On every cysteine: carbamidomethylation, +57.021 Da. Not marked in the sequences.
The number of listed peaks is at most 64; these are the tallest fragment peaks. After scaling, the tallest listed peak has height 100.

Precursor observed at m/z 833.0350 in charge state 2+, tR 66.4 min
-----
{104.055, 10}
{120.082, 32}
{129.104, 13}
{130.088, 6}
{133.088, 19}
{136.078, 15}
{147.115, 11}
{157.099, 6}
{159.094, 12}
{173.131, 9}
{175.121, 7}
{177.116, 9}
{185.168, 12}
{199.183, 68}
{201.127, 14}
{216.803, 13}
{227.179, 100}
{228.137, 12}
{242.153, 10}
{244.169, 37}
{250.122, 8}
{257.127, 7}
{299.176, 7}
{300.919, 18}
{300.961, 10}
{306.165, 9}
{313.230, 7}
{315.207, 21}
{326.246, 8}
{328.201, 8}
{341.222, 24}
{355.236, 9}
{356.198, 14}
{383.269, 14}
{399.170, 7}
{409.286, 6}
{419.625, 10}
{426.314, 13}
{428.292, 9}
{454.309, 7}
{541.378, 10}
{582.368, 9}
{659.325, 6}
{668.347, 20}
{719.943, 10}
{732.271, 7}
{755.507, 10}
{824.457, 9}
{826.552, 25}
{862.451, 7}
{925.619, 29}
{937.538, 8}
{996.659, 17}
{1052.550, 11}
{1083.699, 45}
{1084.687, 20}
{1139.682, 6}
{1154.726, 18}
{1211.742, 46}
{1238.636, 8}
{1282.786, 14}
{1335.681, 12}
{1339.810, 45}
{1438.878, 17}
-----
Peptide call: LIVGAGASAVATLLLAPK, probability 99%
Modified residues: none | Calculated monoisotopic mass: 1664.0236 Da | Error: +19.1 ppm | Explained intensity: 63% | Cleavages seen: 15 of 17 | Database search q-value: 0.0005 | Precursor neutral mass: 1664.055 Da | Termini: one end was not made by the enzyme
Fragment matches: 147.115 y1 | 244.169 y2 | 315.207 y3 | 428.292 y4 | 541.378 y5 | 755.507 y7 | 826.552 y8 | 925.619 y9 | 996.659 y10 | 1083.699 y11 | 1154.726 y12 | 1211.742 y13 | 1282.786 y14 | 1339.810 y15 | 1438.878 y16 | 719.943 y16^2 | 227.179 b2 | 326.246 b3 | 383.269 b4 | 454.309 b5 | 582.368 b7 | 129.104 y1-H2O | 130.088 y1-NH3 | 199.183 a2 | 426.314 a5 | 157.099 int. VG | 228.137 int. VGA | 242.153 int. AVA | 257.127 int. GAGA | 341.222 int. IVGA

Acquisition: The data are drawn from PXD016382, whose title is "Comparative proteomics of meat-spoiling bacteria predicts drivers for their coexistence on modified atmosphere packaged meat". Sample conditions: material: bacterial cells; medium: meat simulation medium; time: exponential growth phase. Protease for the digest: trypsin. Instrument = Q Exactive HF-X; fragmentation = HCD.